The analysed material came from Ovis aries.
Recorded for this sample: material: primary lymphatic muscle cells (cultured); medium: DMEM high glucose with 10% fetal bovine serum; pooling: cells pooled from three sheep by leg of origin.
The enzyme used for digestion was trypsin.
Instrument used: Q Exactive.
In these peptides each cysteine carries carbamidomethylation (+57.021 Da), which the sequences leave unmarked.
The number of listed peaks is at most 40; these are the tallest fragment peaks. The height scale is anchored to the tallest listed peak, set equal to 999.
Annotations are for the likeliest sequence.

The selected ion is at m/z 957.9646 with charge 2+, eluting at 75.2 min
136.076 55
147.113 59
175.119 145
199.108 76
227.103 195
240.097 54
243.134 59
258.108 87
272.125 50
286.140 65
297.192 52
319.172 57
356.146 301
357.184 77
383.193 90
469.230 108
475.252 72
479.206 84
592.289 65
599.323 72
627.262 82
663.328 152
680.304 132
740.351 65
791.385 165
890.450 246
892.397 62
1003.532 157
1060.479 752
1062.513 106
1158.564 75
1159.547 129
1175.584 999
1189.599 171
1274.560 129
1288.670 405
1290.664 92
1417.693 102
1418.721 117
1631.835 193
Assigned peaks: 175.119 (y1) | 319.172 (y3) | 479.206 (y4) | 592.289 (y5) | 663.328 (y6) | 791.385 (y7) | 890.450 (y8) | 1003.532 (y9) | 1175.584 (y11) | 1288.670 (y12) | 1417.693 (y13) | 272.125 (b3) | 627.262 (b6) | 740.351 (b7) | 1158.564 (y11-NH3) | 1418.721 (b14-H2O) | 199.108 (int PE-CO) | 227.103 (int PE) | 243.134 (int EL) | 286.140 (int LN(+0.98)G) | 356.146 (int PEE) | 469.230 (int PEEL)
Putative peptide: VGDPEELN(+0.98)GIVQALCGSR - good
Theoretical neutral mass: 1913.9153 Da
Precursor mass error: -0.3 ppm
Precursor neutral mass: 1913.915 Da